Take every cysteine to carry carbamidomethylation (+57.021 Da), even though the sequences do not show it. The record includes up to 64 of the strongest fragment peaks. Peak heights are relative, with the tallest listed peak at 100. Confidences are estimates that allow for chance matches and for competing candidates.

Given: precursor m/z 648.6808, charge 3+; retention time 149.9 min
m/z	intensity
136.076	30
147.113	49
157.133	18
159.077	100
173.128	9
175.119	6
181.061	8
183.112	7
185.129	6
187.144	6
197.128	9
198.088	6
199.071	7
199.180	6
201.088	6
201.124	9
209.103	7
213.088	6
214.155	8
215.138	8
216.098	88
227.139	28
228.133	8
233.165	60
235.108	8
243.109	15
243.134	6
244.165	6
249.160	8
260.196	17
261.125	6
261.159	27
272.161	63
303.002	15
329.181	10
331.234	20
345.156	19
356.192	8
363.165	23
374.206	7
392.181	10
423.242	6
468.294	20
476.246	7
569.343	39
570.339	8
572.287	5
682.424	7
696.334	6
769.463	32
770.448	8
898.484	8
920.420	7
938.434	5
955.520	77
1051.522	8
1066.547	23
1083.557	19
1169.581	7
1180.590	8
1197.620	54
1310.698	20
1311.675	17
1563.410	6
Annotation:
147.113: y1
260.196: y2
331.234: y3
356.192: internal QIN
468.294: y4
569.343: y5
682.424: y6
769.463: y7
898.484: y8
955.520: y9
1066.547: y10-NH3
1180.590: y11-NH3
1197.620: y11
1310.698: y12
Rank 1: SSLFAQINQGESITHALK
Reliability: confident
Mods: none | Observed mass: 1943.021 Da | Order taken from the database: S1-Q6, N8-Q9

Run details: The sample was sourced from Homo sapiens. Recorded for this sample: material: cell line; strain: CAOV3. Proteins were digested with trypsin. MS2 fragmentation method: HCD.